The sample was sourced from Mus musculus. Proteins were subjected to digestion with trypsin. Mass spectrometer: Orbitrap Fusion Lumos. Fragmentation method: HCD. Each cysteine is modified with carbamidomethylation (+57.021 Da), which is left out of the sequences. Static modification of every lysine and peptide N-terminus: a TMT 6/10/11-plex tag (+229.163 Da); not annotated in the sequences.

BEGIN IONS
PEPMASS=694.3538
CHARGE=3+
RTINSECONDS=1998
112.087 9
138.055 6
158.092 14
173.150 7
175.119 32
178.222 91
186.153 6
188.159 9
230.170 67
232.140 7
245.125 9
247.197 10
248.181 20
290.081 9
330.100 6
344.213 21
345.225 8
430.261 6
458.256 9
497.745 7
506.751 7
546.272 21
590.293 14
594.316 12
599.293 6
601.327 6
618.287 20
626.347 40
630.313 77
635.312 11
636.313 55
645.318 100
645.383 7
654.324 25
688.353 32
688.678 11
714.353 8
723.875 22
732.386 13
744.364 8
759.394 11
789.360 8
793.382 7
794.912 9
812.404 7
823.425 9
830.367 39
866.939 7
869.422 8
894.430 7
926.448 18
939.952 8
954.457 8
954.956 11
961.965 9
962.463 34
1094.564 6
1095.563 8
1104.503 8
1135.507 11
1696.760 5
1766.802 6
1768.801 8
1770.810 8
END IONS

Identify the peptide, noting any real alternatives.
NNCPDKTSAAAGSSSR (firm)

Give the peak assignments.
112.09 immonium R-NH3; 158.09 y_1-NH3; 175.12 y_1; 230.17 tag ion; 245.13 y_2-NH3; 344.21 b_1; 430.26 a_2; 458.26 b_2; 590.29 a_3; 594.32 b_6^2; 618.29 b_3; 626.35 y_11^2; 635.31 y_7; 688.35 b_8^2; 688.68 prec-NH3^3; 723.88 b_9^2; 732.39 y_13^2; 759.39 b_10^2; 793.38 y_9; 794.91 b_11^2; 812.40 y_14^2; 823.43 b_12^2; 830.37 b_5; 866.94 b_13^2; 869.42 y_15^2; 894.43 y_10

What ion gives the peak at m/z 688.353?
Identity of m/z 688.353: b_8^2 - the first 8 residues (NNCPDKTS), charge 2+.

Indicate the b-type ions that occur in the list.
b1, b2, b3, b5, b6, b8, b9, b10, b11, b12 and b13.

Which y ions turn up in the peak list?
y1, y7, y9, y10, y11, y13, y14 and y15.